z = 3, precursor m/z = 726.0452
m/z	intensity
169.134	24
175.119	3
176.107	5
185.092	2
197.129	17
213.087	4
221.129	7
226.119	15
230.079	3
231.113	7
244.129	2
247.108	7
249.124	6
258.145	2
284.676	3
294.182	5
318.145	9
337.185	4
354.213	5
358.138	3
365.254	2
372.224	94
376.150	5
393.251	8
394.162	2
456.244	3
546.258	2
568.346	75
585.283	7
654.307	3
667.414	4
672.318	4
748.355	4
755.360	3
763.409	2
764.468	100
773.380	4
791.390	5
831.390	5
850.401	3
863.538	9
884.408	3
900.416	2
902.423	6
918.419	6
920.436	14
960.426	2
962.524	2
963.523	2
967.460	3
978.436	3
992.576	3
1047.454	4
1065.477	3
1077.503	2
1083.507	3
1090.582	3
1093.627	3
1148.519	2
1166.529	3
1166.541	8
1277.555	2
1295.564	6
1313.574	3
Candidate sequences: {"FTSPSTGLEYTEVPVPVPQK": "very strong"}
Modified residues: none
Calculated mass: 2175.1100 Da
Error: +1.8 ppm
Bond coverage: 10 of 19
From protein: Enoyl reductase (ER) domain-containing protein (BJF96_g10408, A0AA44W7N5)
Fragment annotation:
169.134	24	VP-CO internal
175.119	3	n/a
176.107	5	n/a
185.092	2	SP internal
197.129	17	VP internal
213.087	4	n/a
221.129	7	a2
226.119	15	PQ internal
230.079	3	n/a
231.113	7	b2-H2O
244.129	2	n/a
247.108	7	n/a
249.124	6	b2
258.145	2	y2-NH3
284.676	3	y5^2
294.182	5	PVP internal
318.145	9	b3-H2O
337.185	4	n/a
354.213	5	y3-H2O
358.138	3	n/a
365.254	2	n/a
372.224	94	y3
376.150	5	EYT-H2O internal
393.251	8	VPVP internal
394.162	2	EYT internal
456.244	3	PSTGL internal
546.258	2	n/a
568.346	75	y5
585.283	7	n/a
654.307	3	n/a
667.414	4	y6
672.318	4	n/a
748.355	4	n/a
755.360	3	n/a
763.409	2	n/a
764.468	100	y7
773.380	4	b8-H2O
791.390	5	b8
831.390	5	n/a
850.401	3	n/a
863.538	9	y8
884.408	3	n/a
900.416	2	n/a
902.423	6	b9-H2O
918.419	6	n/a
920.436	14	b9
960.426	2	n/a
962.524	2	n/a
963.523	2	n/a
967.460	3	n/a
978.436	3	n/a
992.576	3	y9
1047.454	4	n/a
1065.477	3	n/a
1077.503	2	n/a
1083.507	3	b10
1090.582	3	n/a
1093.627	3	y10
1148.519	2	n/a
1166.529	3	n/a
1166.541	8	b11-H2O
1277.555	2	n/a
1295.564	6	n/a
1313.574	3	n/a

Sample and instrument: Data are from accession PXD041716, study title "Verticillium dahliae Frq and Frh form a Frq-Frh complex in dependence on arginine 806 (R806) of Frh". Sampled organism(s): Verticillium dahliae JR2. Digest: trypsin. Tandem mass spectra were obtained on Q Exactive HF. Fragments with a clear isotope pattern were recalculated as singly charged ions.